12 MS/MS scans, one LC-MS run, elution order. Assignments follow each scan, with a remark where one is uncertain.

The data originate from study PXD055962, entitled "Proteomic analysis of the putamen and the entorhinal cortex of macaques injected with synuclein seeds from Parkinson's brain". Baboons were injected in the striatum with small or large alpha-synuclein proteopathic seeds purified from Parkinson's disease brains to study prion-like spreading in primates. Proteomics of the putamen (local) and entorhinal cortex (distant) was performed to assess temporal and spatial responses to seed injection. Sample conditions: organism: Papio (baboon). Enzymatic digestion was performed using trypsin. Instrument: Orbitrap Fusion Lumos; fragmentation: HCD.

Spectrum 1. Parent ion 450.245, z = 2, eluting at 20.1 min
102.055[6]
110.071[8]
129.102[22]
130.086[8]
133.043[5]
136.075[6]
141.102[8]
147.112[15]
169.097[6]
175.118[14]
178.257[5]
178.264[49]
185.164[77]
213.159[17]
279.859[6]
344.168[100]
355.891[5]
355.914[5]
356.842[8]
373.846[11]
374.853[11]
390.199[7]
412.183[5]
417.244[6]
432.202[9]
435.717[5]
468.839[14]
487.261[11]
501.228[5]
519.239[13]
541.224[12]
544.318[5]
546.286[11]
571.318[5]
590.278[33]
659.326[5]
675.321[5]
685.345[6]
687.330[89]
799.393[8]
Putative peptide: no peptide assigned

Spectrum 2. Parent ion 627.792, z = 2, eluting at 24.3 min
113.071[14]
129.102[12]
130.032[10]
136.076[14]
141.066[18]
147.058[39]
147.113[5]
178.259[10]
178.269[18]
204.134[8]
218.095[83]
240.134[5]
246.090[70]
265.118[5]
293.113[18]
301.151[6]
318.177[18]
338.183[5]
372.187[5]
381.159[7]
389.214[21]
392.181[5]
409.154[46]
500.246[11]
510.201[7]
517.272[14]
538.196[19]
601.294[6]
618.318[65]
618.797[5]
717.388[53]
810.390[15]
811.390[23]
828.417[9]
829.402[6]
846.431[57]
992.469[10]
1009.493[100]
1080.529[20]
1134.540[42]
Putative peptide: C[Propionamide]AYEVTQANGK (high)
Annotated peaks: 129.102 -> y1-H2O; 136.076 -> immonium Y; 147.058 -> a1; 147.113 -> y1; 204.134 -> y2; 218.095 -> a2; 246.090 -> b2; 265.118 -> YE-CO internal; 293.113 -> YE internal; 301.151 -> y3-NH3; 318.177 -> y3; 372.187 -> y4-NH3; 381.159 -> a3; 389.214 -> y4; 392.181 -> YEV internal; 409.154 -> b3; 500.246 -> y5-NH3; 510.201 -> a4; 517.272 -> y5; 538.196 -> b4; 601.294 -> y6-NH3; 618.318 -> y6; 717.388 -> y7; 828.417 -> y8-H2O; 829.402 -> y8-NH3; 846.431 -> y8; 992.469 -> y9-NH3; 1009.493 -> y9; 1080.529 -> y10

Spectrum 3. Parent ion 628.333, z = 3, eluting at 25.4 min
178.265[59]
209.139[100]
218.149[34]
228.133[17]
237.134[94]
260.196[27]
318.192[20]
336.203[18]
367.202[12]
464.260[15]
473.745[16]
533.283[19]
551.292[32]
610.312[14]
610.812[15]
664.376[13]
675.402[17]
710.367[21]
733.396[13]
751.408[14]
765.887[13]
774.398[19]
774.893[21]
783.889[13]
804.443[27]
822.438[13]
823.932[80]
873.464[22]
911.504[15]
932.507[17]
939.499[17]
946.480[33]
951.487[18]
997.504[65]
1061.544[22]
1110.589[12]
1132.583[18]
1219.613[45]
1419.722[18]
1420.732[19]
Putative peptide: KPHTSLTTAASPVSTSAGGI (low)
Annotated peaks: 228.133 -> y3-H2O; 464.260 -> b4; 533.283 -> b5-H2O; 551.292 -> b5; 664.376 -> b6; 946.480 -> y11; 1219.613 -> y14; 1419.722 -> y16; 1420.732 -> y16 13C

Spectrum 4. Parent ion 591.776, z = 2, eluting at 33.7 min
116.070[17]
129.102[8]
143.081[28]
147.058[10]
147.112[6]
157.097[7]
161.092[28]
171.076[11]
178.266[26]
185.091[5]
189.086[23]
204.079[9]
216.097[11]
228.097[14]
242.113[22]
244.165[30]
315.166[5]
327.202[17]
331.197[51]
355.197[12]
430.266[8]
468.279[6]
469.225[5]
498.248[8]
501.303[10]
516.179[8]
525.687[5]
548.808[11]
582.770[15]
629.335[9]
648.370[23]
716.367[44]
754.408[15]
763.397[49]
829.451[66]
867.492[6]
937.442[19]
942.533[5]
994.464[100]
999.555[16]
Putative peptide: STGC[Propionamide]DFAVSPK (high)
Annotated peaks: 129.102 -> y1-H2O; 147.112 -> y1; 157.097 -> SP-CO internal; 161.092 -> a2; 171.076 -> b2-H2O; 185.091 -> SP internal; 189.086 -> b2; 228.097 -> b3-H2O; 244.165 -> y2; 331.197 -> y3; 355.197 -> AVSP internal; 430.266 -> y4; 469.225 -> y8(2+); 501.303 -> y5; 582.770 -> parent-H2O(2+); 648.370 -> y6; 763.397 -> y7; 937.442 -> y8; 994.464 -> y9

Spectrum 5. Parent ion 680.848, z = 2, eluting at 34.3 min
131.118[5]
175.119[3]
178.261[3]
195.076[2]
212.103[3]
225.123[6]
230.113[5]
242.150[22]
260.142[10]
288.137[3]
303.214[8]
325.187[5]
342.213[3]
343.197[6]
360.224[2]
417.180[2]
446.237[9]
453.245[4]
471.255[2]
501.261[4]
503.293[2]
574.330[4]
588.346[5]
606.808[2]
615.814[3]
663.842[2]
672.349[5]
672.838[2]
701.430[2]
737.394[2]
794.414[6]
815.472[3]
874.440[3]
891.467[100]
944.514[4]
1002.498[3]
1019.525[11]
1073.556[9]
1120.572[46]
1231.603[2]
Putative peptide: C[Propionamide]LEENLGIDKR (moderate)
Annotated peaks: 175.119 -> y1; 260.142 -> a2; 288.137 -> b2; 303.214 -> y2; 342.213 -> y6-H2O(2+); 417.180 -> b3; 588.346 -> y5; 701.430 -> y6; 815.472 -> y7; 944.514 -> y8; 1073.556 -> y9

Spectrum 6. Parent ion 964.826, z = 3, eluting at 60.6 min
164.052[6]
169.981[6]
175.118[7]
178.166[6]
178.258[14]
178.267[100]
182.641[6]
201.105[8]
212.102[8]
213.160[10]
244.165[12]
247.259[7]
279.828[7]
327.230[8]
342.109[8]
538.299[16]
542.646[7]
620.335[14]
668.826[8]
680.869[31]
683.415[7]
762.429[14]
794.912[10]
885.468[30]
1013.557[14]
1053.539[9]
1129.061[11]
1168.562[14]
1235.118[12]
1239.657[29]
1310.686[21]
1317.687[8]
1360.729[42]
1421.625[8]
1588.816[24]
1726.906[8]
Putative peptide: VPNINVC[Carbamidomethyl]LE[Methyl]DVSEVAPEKPVTTENPK (very low); VPNINVC[Carbamidomethyl]LED[Methyl]VSEVAPEKPVTTENPK (very low)
Same sequence; the site is what is uncertain.
Annotated peaks, taking the likeliest candidate: 244.165 -> y2; 538.299 -> b5; 620.335 -> y11(2+); 885.468 -> y8; 1013.557 -> y9; 1053.539 -> b9; 1168.562 -> b10; 1235.118 -> y22(2+); 1239.657 -> y11; 1310.686 -> y12

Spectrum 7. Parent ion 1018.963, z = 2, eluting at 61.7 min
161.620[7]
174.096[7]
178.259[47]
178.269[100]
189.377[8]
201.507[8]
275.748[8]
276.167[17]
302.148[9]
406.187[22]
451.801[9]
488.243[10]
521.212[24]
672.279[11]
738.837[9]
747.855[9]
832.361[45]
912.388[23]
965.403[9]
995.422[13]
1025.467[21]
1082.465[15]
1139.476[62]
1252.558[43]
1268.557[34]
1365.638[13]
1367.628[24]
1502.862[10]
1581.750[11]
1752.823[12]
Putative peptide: LDQEDALLGSYPVDDGC[Carbamidomethyl]R[Methyl] (very low); LDQEDALLGSYPVDD[Methyl]GC[Carbamidomethyl]R (very low)
Same sequence; the site is what is uncertain.
Annotated peaks, taking the likeliest candidate: 406.187 -> y3; 521.212 -> y4; 672.279 -> b6; 832.361 -> y7; 995.422 -> y8; 1025.467 -> b10-NH3; 1082.465 -> y9; 1139.476 -> y10; 1252.558 -> y11; 1365.638 -> y12

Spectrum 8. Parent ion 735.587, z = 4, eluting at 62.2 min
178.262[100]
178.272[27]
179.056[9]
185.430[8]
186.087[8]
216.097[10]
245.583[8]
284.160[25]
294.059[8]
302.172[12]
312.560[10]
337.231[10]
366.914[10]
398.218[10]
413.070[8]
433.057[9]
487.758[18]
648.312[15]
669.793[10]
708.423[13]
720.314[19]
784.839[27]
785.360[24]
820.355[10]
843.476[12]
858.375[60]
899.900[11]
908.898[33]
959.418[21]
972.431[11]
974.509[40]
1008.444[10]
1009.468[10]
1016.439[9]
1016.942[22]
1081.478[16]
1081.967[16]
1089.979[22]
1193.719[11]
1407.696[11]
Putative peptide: STLMNTLFNTTFETEEASHHE[Methyl]AC[Carbamidomethyl]VR (moderate); STLMNTLFNTTFETEEASHHEAC[Carbamidomethyl]VR[Methyl] (very low)
Same sequence; the site is what is uncertain.
Annotated peaks, taking the likeliest candidate: 216.097 -> NT internal; 284.160 -> b3-H2O; 302.172 -> b3; 648.312 -> b6; 669.793 -> y11(2+); 720.314 -> y12(2+); 784.839 -> y13(2+); 785.360 -> y6; 858.375 -> y14(2+); 899.900 -> y15-H2O(2+); 908.898 -> y15(2+); 959.418 -> y16(2+); 1009.468 -> y8; 1016.439 -> y17(2+); 1081.478 -> y18-NH3(2+); 1089.979 -> y18(2+)

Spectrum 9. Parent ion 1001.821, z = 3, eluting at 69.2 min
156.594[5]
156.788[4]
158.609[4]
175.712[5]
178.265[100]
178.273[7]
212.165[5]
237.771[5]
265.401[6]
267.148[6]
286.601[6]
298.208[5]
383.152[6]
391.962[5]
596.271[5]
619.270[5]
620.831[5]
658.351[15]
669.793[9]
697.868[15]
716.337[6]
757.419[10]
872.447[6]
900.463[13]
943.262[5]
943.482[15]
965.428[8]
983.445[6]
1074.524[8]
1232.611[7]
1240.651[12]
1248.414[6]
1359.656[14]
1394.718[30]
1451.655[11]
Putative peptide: EN[Deamidated]GHVTISGSPEELGTPGPSLADVPGLESR (moderate)
Annotated peaks: 596.271 -> b12-H2O(2+); 620.831 -> y12(2+); 658.351 -> y6; 669.793 -> b13(2+); 697.868 -> y14(2+); 757.419 -> y7; 872.447 -> y8; 943.482 -> y9; 965.428 -> b10-H2O; 983.445 -> b10; 1074.524 -> y22-NH3(2+); 1240.651 -> y12; 1394.718 -> y14; 1451.655 -> b14

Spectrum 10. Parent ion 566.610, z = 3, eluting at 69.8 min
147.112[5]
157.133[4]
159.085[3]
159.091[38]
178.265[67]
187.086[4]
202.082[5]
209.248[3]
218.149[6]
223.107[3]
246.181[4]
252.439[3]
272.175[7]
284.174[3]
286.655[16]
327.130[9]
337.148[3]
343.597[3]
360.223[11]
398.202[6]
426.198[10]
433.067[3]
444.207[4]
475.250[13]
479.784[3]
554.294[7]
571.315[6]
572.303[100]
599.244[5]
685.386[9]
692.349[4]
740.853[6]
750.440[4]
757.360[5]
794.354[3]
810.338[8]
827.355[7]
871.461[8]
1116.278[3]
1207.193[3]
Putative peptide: NSSYFVEWIPN[Deamidated]NVK (high)
Annotated peaks: 147.112 -> y1; 159.091 -> immonium W; 202.082 -> b2; 246.181 -> y2; 286.655 -> y5(2+); 327.130 -> PN[Deamidated]N internal; 360.223 -> y3; 426.198 -> PN[Deamidated]NV internal; 475.250 -> y4; 572.303 -> y5; 599.244 -> b5; 685.386 -> y6; 827.355 -> b7; 871.461 -> y7

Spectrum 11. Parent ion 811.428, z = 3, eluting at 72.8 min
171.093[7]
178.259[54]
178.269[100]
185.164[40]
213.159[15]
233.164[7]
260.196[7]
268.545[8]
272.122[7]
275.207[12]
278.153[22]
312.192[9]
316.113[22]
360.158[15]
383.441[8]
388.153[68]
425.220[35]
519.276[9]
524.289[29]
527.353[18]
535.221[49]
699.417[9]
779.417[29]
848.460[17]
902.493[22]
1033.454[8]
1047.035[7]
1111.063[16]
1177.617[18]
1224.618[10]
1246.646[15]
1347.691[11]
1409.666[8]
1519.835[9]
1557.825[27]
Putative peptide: VLGEEISFPLTGC[Propionamide]LGQVVEDKK (low)
Annotated peaks: 185.164 -> a2; 213.159 -> b2; 275.207 -> y2; 312.192 -> PLT internal; 316.113 -> GEE internal; 519.276 -> y4; 779.417 -> y14(2+); 902.493 -> y8; 1246.646 -> y11; 1347.691 -> y12; 1557.825 -> y14

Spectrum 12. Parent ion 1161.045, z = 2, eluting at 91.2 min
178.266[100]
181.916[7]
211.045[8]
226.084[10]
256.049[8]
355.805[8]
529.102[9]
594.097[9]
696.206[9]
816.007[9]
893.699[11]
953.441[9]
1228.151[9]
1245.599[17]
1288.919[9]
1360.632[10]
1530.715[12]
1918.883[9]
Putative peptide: EDQFSALGLDPC[Propionamide]LLEDELDK (very low)
Annotated peaks: 1245.599 -> y10; 1360.632 -> y11; 1530.715 -> y13